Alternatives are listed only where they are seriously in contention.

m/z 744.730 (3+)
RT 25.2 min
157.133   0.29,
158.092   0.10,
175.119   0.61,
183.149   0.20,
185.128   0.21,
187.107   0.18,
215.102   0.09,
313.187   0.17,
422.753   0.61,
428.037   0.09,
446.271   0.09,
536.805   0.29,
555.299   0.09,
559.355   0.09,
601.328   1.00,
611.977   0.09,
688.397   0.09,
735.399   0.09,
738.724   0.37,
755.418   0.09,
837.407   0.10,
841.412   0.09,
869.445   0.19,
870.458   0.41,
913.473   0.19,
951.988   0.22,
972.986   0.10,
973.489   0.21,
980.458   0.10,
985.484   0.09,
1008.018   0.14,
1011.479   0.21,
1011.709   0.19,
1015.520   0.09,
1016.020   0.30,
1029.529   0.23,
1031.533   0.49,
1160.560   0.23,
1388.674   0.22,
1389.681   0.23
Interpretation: AIQYGVRQDELDREIASLR
Probability correct: 0.99
Modified residues: none
Molecular formula: C95H158N30O32
Calculated mass: 2231.1658 Da
Matched intensity: 76%
Backbone bonds with an ion: 10 of 18
Taxon: Caulobacter vibrioides
Neutral mass: 2231.168 Da
Residues the ladder does not order: A1-I2, Y4-D9, L11-D12, A16-S17
Peak labels:
157.133   0.29 a2,
158.092   0.10 y1-NH3,
175.119   0.61 y1,
183.149   0.20 unassigned,
185.128   0.21 b2,
187.107   0.18 unassigned,
215.102   0.09 unassigned,
313.187   0.17 b3,
422.753   0.61 y7(2+),
428.037   0.09 unassigned,
446.271   0.09 y4,
536.805   0.29 y9(2+),
555.299   0.09 unassigned,
559.355   0.09 y5,
601.328   1.00 y10(2+),
611.977   0.09 unassigned,
688.397   0.09 y6,
735.399   0.09 unassigned,
738.724   0.37 precursor-H2O(3+),
755.418   0.09 unassigned,
837.407   0.10 b14(2+),
841.412   0.09 unassigned,
869.445   0.19 unassigned,
870.458   0.41 y15-NH3(2+),
913.473   0.19 unassigned,
951.988   0.22 y16-NH3(2+),
972.986   0.10 b17(2+),
973.489   0.21 b17(2+) 13C,
980.458   0.10 unassigned,
985.484   0.09 unassigned,
1008.018   0.14 unassigned,
1011.479   0.21 unassigned,
1011.709   0.19 unassigned,
1015.520   0.09 y17-H2O(2+),
1016.020   0.30 y17-NH3(2+),
1029.529   0.23 b18(2+),
1031.533   0.49 b9,
1160.560   0.23 b10,
1388.674   0.22 b12,
1389.681   0.23 b12 13C

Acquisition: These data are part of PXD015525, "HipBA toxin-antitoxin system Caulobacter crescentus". organism=Caulobacter vibrioides NA1000. The study examines three hipBA toxin-antitoxin modules in Caulobacter crescentus and their role in antibiotic persistence and phosphorylation of aminoacyl-tRNA synthetases. These runs are an initial phosphoproteome of unstressed wild-type NA1000 in exponential growth, analysed as strong cation exchange fractions enriched for phosphopeptides. The sample: strain: NA1000; material: cells; genotype: wild type; time: exponential phase; medium: PYE; extract: SCX fraction, IMAC phosphopeptide enrichment. The proteins underwent trypsin digestion. Mass spectrometer: Q Exactive. Fragmentation method: HCD.